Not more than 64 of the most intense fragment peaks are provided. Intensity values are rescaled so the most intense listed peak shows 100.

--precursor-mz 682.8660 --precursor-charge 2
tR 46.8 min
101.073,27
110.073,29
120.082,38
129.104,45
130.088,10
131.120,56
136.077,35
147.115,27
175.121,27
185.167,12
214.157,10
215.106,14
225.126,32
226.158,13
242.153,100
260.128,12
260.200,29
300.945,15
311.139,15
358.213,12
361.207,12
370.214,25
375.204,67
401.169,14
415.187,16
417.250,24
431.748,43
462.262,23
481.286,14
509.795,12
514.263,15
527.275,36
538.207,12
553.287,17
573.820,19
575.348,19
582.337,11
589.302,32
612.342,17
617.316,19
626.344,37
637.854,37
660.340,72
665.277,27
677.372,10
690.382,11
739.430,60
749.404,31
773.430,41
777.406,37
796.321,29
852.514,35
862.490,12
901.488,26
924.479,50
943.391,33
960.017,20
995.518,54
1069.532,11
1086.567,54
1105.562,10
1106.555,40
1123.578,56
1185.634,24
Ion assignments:
147.115 y1
260.200 y2
462.262 y4
575.348 y5
690.382 y6
777.406 y7
924.479 y8
995.518 y9
1123.578 y10
242.153 b2
370.214 b3
129.104 y1-H2O
130.088 y1-NH3
1105.562 y10-H2O
1106.555 y10-NH3
553.287 y10-H2O²⁺
617.316 y11-H2O²⁺
225.126 b2-NH3
214.157 a2
101.073 Q immonium
120.082 F immonium
Putative peptide: LQQAFSDISDIK (99%)
PTMs: none; Molecular formula: C60H97N15O21; Theoretical neutral mass: 1363.6983 Da; Precursor error: +14.0 ppm; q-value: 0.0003; Source protein: Adenine deaminase (ade, A0AB35G196); Position in protein: 502-513; Organism: Leuconostoc gelidum; Precursor neutral mass: 1363.717 Da
Further peaks fit a co-eluting peptide: KPDLSAHLVGQQIAGDLER/3 at m/z 683.04, with y1 175.121, b2 226.158, y3 417.250, y5 589.302, b6 612.342, y6 660.340, b7 749.404, y7 773.430, b8 862.490, y8 901.488, y10 1086.567, y11 1185.634

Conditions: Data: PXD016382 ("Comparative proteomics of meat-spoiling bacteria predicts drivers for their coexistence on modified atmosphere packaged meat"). Sample details: material: bacterial cells; medium: meat simulation medium; time: exponential growth phase. The proteins underwent trypsin digestion. The mass spectrometer used was Q Exactive HF-X, with HCD as the fragmentation method.